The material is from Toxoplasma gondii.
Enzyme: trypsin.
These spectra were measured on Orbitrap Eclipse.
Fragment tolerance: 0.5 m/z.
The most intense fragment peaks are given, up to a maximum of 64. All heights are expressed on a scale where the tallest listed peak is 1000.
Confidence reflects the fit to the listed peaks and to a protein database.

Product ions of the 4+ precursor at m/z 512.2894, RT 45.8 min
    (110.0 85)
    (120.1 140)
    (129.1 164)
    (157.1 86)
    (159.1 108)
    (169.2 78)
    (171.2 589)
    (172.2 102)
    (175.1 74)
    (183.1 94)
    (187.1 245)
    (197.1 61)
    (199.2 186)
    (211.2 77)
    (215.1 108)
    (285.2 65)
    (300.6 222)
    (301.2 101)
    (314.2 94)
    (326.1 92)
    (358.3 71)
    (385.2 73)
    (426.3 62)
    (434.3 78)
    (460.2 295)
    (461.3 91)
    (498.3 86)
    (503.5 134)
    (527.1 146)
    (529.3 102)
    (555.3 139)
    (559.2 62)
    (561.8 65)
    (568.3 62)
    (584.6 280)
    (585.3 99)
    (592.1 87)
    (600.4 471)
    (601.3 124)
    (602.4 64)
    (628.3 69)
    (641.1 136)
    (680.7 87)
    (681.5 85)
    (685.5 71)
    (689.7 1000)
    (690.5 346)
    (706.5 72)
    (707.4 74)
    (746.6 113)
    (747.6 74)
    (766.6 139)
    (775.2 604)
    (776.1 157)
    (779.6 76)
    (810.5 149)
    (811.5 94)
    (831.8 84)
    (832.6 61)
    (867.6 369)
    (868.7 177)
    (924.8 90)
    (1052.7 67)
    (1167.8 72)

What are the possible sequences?
  VVDALGNPIDGKGPIPAKER, probability 99%

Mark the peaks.
y1-H2O at 157.1 | a2 at 171.2 | y1 at 175.1 | b2 at 199.2 | b3 at 314.2 | b4 at 385.2 | y8++ at 434.3 | y13+++ at 460.2 | y4 at 503.5 | y10++ at 527.1 | b6 at 555.3 | y11++ at 584.6 | y5 at 600.4 | y5 isotope at 601.3 | y12++ at 641.1 | y13++ at 689.7 | y14++ at 746.6 | y15++ at 775.2 | y7 at 810.5 | y7 isotope at 811.5 | y16++ at 831.8 | y8 at 867.6 | y8 isotope at 868.7 | y18++ at 924.8 | y10 at 1052.7 | y11 at 1167.8